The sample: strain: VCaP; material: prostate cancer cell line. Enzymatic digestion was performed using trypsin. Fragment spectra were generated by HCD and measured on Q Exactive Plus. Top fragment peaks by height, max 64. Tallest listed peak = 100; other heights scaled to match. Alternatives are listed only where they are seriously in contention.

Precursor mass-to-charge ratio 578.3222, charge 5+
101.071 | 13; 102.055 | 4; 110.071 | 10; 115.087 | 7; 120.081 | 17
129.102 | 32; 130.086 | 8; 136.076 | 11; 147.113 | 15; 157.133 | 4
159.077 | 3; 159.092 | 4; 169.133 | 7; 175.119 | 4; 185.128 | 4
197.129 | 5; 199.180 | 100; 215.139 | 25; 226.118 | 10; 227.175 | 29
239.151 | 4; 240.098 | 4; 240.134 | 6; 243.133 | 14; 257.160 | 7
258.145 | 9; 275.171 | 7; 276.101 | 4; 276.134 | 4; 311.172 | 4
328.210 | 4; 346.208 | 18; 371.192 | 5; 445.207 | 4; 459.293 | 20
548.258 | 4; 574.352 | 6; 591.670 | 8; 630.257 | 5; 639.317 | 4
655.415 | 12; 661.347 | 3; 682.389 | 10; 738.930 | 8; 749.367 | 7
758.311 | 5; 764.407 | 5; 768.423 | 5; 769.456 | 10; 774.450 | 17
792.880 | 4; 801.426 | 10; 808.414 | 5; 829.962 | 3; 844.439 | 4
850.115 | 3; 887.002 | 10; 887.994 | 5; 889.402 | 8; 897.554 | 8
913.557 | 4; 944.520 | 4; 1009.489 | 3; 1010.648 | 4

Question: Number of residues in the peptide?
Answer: Its length is 25 residues.

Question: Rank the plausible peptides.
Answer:
- LILEQM(ox)QKDPQALSEHLKNPVIAQK [99%]

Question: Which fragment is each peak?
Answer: 147.113 y1; 275.171 y2; 346.208 y3; 459.293 y4; 655.415 y6; 328.210 y6++; 769.456 y7; 897.554 y8; 574.352 y10++; 682.389 y12++; 738.930 y13++; 774.450 y14++; 887.002 y16++; 591.670 y16+++; 944.520 y17++; 764.407 y20+++; 850.115 y22+++; 227.175 b2; 129.102 y1-H2O; 130.086 y1-NH3; 257.160 y2-H2O; 258.145 y2-NH3; 829.962 y15-NH3++; 199.180 a2; 157.133 int. AL-CO; 169.133 int. PV-CO; 185.128 int. AL; 197.129 int. PV; 215.139 int. LE-CO; 226.118 int. PQ; 243.133 int. LE; 276.101 int. QM(ox); 311.172 int. NPV; 371.192 int. LEQ; 101.071 imm(Q); 102.055 imm(E); 110.071 imm(H)

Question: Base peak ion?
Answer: The annotation at m/z 199.180 is a2, which stands for the first 2 residues (LI), charge 1+, minus CO.

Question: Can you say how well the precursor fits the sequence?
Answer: m/z (calc) = 578.3200; error = +3.8 ppm.